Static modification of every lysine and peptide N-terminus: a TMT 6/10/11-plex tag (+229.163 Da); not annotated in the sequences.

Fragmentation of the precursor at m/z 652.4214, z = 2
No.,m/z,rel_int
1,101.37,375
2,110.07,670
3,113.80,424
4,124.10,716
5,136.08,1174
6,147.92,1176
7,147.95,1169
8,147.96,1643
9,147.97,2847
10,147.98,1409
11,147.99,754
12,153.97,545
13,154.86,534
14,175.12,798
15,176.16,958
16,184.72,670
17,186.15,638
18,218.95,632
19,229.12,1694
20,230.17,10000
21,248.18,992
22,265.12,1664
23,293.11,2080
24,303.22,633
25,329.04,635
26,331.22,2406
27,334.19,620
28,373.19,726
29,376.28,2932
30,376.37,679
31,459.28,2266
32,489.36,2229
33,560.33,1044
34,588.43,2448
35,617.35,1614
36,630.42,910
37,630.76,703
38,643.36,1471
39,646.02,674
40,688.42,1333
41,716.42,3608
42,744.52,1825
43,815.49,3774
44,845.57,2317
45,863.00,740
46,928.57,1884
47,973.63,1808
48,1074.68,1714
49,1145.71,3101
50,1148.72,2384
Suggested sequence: TQTGVVLK
Probability correct: 0.99
Elemental formula: C53[13C]8H108N12[15N]2O16; Precursor mass error: +0.4 ppm; Matched intensity: 53%; Stretches of unproven order: none
Interpreted peaks: {"tag ion": 230.17, "b6": 815.49, "b5": 716.42, "y1": 376.28, "y3": 588.43, "b1": 331.22, "y6": 845.57, "b2": 459.28, "y2": 489.36, "b7": 928.57, "y5": 744.52, "y7": 973.63, "b4": 617.35, "a5": 688.42, "b3": 560.33, "a1": 303.22}

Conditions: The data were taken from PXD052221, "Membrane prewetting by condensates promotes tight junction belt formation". The biological material was derived from Canis lupus familiaris. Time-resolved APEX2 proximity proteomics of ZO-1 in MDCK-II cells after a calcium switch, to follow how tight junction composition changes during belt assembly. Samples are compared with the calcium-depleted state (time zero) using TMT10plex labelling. For digestion, trypsin was used. Instrument for these spectra: Orbitrap Fusion Lumos.